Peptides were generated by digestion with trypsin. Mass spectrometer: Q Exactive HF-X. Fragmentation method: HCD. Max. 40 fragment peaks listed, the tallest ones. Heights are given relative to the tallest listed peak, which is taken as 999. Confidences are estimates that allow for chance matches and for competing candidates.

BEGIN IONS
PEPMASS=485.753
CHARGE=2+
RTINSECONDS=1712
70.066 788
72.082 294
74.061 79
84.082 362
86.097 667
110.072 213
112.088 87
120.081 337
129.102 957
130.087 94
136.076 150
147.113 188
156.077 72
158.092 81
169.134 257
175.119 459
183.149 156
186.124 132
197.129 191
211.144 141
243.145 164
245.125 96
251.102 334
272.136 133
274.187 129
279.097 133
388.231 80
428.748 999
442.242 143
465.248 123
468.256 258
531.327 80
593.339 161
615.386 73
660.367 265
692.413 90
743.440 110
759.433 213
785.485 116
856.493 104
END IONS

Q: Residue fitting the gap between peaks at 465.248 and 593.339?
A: The residue matching the gap of 128.091 is lysine (K), residue mass 128.095.

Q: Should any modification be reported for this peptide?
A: None.

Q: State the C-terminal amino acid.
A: Lysine [K].

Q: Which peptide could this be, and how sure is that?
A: DYVKGFGGK
Confidence: near certain

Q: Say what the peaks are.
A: {"Imm-V": 72.082, "Imm-K-NH3": 84.082, "Imm-F": 120.081, "y1-H2O": 129.102, "y1-NH3": 130.087, "Imm-Y": 136.076, "y1": 147.113, "y2-H2O": 186.124, "y3-H2O": 243.145, "b4-NH3²⁺": 245.125, "a2": 251.102, "b2": 279.097, "y5": 465.248, "y6": 593.339, "y7": 692.413}

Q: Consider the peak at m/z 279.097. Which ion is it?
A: The ion observed at m/z 279.097 is b2. It represents the first 2 residues (DY), charge 1+.

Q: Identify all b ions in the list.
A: b2.

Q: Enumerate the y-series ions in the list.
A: y1, y5, y6 and y7.